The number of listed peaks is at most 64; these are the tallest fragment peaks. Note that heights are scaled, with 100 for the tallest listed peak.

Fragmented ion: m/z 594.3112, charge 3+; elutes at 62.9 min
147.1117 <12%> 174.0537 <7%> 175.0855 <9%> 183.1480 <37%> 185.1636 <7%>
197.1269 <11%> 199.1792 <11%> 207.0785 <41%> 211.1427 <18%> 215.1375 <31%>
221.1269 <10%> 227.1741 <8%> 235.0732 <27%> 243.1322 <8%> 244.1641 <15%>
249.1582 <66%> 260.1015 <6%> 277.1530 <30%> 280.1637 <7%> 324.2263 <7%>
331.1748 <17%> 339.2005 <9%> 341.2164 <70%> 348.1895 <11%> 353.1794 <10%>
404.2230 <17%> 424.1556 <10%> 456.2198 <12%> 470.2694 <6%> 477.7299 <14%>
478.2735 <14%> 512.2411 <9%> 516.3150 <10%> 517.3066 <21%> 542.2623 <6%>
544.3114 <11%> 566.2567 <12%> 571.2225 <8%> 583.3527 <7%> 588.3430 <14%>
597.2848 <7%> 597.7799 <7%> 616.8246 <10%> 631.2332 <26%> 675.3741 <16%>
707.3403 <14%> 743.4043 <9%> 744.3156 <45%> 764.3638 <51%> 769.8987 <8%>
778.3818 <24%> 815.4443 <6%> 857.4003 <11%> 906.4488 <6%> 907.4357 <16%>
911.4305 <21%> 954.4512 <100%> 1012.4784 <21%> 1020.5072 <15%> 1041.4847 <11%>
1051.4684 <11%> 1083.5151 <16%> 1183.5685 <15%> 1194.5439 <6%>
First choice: EIGAVKYLECSALTQR
How sure: 0.99
Elemental formula: C77H129N21O25S | Theoretical neutral mass: 1779.9189 Da | Precursor error: -4.0 ppm | From protein: Ras-related C3 botulinum toxin substrate 1 (Rac1, P63001) | Protein positions: 148-163
Marked peaks:
404.22 y(3)
517.31 y(4)
588.34 y(5)
675.37 y(6)
778.38 y(7)
1020.51 y(9)
1183.57 y(10)
769.90 y(14)++
243.13 b(2)
353.18 b(4)-H2O
743.40 b(7)-H2O
215.14 a(2)

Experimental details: The analysed material came from Mus musculus. The study asks how the Rac-GEF Tiam1 controls neutrophil adhesion, migration and effector responses. Proteins binding nucleotide-free GST-Rac1-G15A were pulled down from fMLP-stimulated wild type and Tiam1 knockout mouse neutrophils and identified by mass spectrometry. Conditions of this sample: material: neutrophils; treatment: fMLP; bait GST-Rac1-G15A; extract: GST-Rac1-G15A pull-down, high-pH reversed-phase fractions. The peptides come from proteins digested with trypsin. Instrument = Orbitrap Fusion Lumos; fragmentation = HCD.